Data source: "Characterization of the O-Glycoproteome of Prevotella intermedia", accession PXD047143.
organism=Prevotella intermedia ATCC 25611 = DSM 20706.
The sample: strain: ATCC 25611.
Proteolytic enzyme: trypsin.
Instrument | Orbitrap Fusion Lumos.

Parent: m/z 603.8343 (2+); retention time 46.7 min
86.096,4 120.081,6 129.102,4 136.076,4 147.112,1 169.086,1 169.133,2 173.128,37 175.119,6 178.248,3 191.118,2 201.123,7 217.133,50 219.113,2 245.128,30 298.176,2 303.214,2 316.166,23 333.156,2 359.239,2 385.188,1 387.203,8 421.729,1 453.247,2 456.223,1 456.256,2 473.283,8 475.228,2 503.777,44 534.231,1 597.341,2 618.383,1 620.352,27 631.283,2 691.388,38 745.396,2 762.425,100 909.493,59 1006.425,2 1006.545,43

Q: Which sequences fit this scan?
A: SLPFAAFNALR
Certainty: very strong, 99%

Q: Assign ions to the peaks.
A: 175.119 = y1; 359.239 = y3; 473.283 = y4; 620.352 = y5; 691.388 = y6; 762.425 = y7; 909.493 = y8; 1006.545 = y9; 503.777 = y9^2; 201.123 = b2; 298.176 = b3; 456.256 = y4-NH3; 745.396 = y7-NH3; 173.128 = a2; 191.118 = internal FA-CO; 217.133 = internal PF-CO; 219.113 = internal FA; 245.128 = internal PF; 316.166 = internal PFA; 333.156 = internal AFN; 387.203 = internal PFAA; 86.096 = imm(L/I); 120.081 = imm(F)

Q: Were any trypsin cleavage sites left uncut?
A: Zero missed sites.

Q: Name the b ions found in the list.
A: b2 and b3.